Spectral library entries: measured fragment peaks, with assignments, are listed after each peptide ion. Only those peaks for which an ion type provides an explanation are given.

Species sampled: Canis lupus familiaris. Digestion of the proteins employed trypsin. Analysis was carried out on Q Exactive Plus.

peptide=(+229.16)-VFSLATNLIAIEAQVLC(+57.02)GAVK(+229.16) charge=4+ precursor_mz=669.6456
101.071	15	Q immonium
102.055	9	E immonium
120.081	36	F immonium
133.043	15	C(cam) immonium
157.133	18	internal LA-CO
185.128	22	internal LA
200.103	19	internal AQ
216.099	14	internal TN
230.170	54	whole tag
289.097	14	internal C(+57.02)GA
301.243	9	a1
314.171	10	internal AIE
329.144	12	internal EAQ
329.239	9	b1
376.275	100	y1
388.166	10	internal C(+57.02)GAV
475.345	59	y2
545.331	10	b3-H2O
546.382	20	y3
563.339	22	b3
603.405	76	y4
676.423	29	b4
747.458	39	b5
763.438	46	y5
962.554	36	b7
1075.637	22	b8
How sure: very strong

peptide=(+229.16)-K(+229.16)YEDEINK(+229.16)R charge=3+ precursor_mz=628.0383
102.055	11	E immonium
112.087	7	R-NH3 immonium
136.076	9	Y immonium
175.119	31	y1
230.170	100	whole tag
380.256	16	y4++
444.777	30	y5++
497.785	10	b4++
502.290	6	y6++
562.306	7	b5++
618.850	5	b6++
622.034	7	prec-H2O+++
622.365	33	prec-NH3+++
888.540	5	y5
994.565	16	b4
1123.596	6	b5
How sure: strong

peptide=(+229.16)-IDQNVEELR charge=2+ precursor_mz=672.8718
101.072	4	Q immonium
102.056	15	E immonium
112.088	11	R-NH3 immonium
157.109	3	y1-H2O
158.093	23	y1-NH3
175.119	75	y1
216.098	9	internal DQ-CO
229.119	5	internal VE
230.171	100	whole tag
241.082	2	internal EE-H2O
243.109	3	internal QN
244.093	6	internal DQ
259.093	5	internal EE
271.176	12	y2-NH3
288.203	63	y2
315.260	16	a1
343.255	17	b1
417.246	13	y3
457.204	3	internal DQNV
458.282	36	b2
546.291	4	y4
586.340	14	b3
645.359	5	y5
663.869	3	prec-H2O++
700.383	35	b4
742.373	4	y6-NH3
759.401	6	y6
771.462	7	a5
799.454	15	b5
869.442	4	y7-H2O
870.429	7	y7-NH3
887.459	26	y7
928.494	21	b6
1002.485	22	y8
1029.538	5	a7
1040.512	2	b7-NH3
1057.537	22	b7
How sure: very strong